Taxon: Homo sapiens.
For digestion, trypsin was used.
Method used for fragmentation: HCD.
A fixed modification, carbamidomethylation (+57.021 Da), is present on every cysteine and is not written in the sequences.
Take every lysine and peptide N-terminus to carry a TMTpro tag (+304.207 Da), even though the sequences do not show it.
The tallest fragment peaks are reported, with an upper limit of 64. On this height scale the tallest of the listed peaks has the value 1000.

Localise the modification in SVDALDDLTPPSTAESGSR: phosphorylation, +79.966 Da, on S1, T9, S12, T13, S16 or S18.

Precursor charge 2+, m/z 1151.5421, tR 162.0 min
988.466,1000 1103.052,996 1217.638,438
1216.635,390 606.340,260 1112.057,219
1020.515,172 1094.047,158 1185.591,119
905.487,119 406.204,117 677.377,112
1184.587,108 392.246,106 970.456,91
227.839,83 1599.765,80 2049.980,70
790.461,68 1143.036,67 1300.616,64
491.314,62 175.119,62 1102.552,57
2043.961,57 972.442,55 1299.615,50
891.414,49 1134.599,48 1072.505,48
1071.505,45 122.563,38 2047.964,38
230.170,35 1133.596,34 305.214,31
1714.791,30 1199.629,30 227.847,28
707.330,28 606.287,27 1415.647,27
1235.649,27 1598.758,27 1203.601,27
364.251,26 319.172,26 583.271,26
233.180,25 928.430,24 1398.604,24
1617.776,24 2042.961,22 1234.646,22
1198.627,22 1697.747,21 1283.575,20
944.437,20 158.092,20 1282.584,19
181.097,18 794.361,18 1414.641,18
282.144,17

The residue carrying it is T9: SVDALDDLT(ph)PPSTAESGSR. The fragment evidence, y8+ at 794.361, y9+ at 891.414 and y10+ at 988.466, agrees with T9 but not with S12. The modification must be on T9, not on T13, to fit y7+ at 707.330, y9+ at 891.414 and y10+ at 988.466. For y4+ at 406.204, y9+ at 891.414 and y10+ at 988.466, T9 gives a match and placement on S16 gives none.

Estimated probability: 0.99
Peak assignments: 158.092 = y1-NH3+, 175.119 = y1+, 282.144 = int(PPS), 305.214 = whole tag, 319.172 = y3+, 364.251 = a1+, 392.246 = b1+, 406.204 = y4+, 491.314 = b2+, 583.271 = int(PPSTAE), 606.287 = y6+, 606.340 = b3+, 677.377 = b4+, 707.330 = y7+, 790.461 = b5+, 794.361 = y8+, 891.414 = y9+, 905.487 = b6+, 970.456 = y10-H2O+, 988.466 = y10+, 1020.515 = b7+, 1071.505 = y11-H3PO4+, 1072.505 = y11-H3PO4+ iso1, 1102.552 = parent-H3PO4++, 1133.596 = b8+, 1134.599 = b8+ iso1, 1143.036 = parent-NH3++, 1184.587 = y12-H3PO4+, 1185.591 = y12-H3PO4+ iso1, 1216.635 = b9-H3PO4+, 1217.638 = b9-H3PO4+ iso1, 1299.615 = y13-H3PO4+, 1300.616 = y13-H3PO4+ iso1, 1414.641 = y14-H3PO4+, 1415.647 = y14-H3PO4+ iso1, 1598.758 = y16-H3PO4+